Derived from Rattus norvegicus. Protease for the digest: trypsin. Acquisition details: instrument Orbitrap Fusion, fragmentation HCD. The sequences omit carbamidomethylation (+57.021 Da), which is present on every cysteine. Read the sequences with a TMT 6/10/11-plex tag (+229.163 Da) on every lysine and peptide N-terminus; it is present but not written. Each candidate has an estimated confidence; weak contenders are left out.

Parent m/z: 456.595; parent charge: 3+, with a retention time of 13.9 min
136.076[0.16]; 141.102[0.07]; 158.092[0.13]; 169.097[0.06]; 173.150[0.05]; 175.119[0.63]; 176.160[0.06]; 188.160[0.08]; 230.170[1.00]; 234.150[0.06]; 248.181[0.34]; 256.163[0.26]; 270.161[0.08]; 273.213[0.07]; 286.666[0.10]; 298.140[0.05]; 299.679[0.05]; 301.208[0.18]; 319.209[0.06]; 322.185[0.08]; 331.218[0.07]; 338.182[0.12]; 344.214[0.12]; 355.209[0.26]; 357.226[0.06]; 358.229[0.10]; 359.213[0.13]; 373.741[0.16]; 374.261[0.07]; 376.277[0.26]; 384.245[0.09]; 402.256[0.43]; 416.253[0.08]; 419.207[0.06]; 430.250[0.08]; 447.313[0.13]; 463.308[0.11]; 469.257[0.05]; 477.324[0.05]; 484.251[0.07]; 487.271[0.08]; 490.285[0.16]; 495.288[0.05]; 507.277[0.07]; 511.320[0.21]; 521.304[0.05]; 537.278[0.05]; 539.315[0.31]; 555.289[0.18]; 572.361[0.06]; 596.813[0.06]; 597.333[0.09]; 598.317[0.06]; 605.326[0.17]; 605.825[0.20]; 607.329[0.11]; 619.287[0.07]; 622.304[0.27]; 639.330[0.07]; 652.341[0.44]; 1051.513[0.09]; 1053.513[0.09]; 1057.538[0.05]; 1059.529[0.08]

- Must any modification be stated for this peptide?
  Modifications to report: none.

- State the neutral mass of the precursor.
  1366.763 Da. Working: subtract the proton mass 1.00728 from the m/z, then multiply by 3.

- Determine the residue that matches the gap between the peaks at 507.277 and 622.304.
  gap=115.027; residue=aspartate (D); residue mass=115.027

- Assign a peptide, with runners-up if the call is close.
  NYDKVDR
P(correct): 95%

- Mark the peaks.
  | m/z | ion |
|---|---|
| 175.12 | y1 |
| 373.74 | y4 2+ |
| 344.21 | b1 |
| 507.28 | b2 |
| 622.30 | b3 |
| 490.29 | b4 2+ |
| 597.33 | b6 2+ |
| 158.09 | y1-NH3 |
| 136.08 | imm. Y |
| 230.17 | tag ion |

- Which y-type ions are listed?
  y1 and y4.

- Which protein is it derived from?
  Polyglutamine-binding protein 1 (Pqbp1, Q6PCT5), residues 145 to 151.